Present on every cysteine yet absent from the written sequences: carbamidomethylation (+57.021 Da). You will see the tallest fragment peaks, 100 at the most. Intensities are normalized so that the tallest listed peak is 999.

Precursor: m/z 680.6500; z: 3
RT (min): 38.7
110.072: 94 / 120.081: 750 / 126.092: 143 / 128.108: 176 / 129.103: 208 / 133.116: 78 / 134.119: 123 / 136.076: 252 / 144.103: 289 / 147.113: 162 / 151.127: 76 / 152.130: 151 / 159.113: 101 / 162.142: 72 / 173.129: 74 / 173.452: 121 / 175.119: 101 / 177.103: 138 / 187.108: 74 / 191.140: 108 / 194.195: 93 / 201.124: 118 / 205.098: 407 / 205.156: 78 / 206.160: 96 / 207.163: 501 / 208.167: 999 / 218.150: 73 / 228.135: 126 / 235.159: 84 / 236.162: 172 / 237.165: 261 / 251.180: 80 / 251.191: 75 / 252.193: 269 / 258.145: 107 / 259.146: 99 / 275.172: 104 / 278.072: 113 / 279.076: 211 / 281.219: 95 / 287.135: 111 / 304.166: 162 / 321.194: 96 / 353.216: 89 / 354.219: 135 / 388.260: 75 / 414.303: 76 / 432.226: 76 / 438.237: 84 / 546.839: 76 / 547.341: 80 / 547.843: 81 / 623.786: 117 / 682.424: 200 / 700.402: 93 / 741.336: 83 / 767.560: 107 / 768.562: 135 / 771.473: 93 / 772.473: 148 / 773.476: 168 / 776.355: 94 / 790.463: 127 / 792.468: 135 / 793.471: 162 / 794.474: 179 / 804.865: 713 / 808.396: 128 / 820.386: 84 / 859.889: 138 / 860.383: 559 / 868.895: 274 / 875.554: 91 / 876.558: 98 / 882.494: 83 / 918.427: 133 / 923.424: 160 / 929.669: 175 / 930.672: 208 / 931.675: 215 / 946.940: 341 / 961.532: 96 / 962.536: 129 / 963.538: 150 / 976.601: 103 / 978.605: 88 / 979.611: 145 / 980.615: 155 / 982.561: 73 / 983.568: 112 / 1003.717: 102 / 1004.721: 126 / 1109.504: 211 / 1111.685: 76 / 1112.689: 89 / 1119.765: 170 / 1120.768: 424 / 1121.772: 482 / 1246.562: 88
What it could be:
#1 FGVQGAAYHWDANNAYQK	99%
Mods: none
Mass error: -0.2 ppm
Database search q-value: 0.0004
Measured neutral mass: 2038.928 Da
Marked peaks:
110.072 → imm. H
120.081 → imm. F
129.103 → y_1-H2O
136.076 → imm. Y
147.113 → y_1
177.103 → a_2
205.098 → b_2
258.145 → y_2-NH3
275.172 → y_2
304.166 → b_3
432.226 → b_4
438.237 → y_3
623.786 → y_10++
776.355 → y_13++
804.865 → y_14++
808.396 → y_7
859.889 → y_15-H2O++
860.383 → y_15-NH3++
868.895 → y_15++
918.427 → y_16++
923.424 → y_8
946.940 → y_17++
1109.504 → y_9
1246.562 → y_10

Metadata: Sample conditions: organism: mouse cecal microbiota; treatment: 100% U-13C glucose labelling; medium: deoxygenated M9 medium with 0.3 g/L sodium thioglycolate; setting: anaerobic incubation. Digested with trypsin. Acquisition details: instrument Orbitrap Fusion Lumos, fragmentation HCD.